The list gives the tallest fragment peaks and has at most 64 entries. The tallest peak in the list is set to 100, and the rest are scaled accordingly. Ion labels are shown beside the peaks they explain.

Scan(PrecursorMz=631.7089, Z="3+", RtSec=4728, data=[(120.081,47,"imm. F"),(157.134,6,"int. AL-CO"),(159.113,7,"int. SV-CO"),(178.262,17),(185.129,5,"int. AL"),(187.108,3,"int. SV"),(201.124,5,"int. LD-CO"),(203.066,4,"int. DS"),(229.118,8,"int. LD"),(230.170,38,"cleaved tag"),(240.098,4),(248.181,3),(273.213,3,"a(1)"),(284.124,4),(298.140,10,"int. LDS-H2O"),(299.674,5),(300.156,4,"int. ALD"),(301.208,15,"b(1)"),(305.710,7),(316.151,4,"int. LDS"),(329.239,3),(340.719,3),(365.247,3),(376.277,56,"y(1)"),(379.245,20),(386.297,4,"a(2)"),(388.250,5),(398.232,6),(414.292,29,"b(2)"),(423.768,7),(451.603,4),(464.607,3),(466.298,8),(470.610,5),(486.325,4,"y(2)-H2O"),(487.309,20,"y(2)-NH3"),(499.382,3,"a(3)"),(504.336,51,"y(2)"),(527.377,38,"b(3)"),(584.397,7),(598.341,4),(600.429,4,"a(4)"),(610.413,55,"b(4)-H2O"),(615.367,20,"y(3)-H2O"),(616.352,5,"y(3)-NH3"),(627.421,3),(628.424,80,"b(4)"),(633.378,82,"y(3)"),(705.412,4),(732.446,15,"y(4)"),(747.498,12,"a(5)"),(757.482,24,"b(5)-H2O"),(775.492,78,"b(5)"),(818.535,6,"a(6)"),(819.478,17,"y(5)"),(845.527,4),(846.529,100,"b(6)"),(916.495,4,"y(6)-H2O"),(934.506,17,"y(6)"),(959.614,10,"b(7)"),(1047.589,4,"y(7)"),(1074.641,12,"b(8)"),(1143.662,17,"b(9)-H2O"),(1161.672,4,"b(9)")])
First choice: (tmt)-AILTFALDSVEQK(tmt), high
PTMs: a TMT 6/10/11-plex tag on the N-terminus and a TMT 6/10/11-plex tag on K13; Theoretical neutral mass: 1892.1025 Da; Bonds covered: 12 of 12; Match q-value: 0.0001; Measured neutral mass: 1892.105 Da; Order not shown by the fragments: none

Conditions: The biological source of the sample is Cricetulus griseus. Sample details: tmt channels: CHO-K1-IgG cells, CHL-YN-IgG cells, lung tissue (triplicates); fraction: 24. Digestion was done with trypsin. Instrument and fragmentation method: Orbitrap Fusion Lumos, HCD.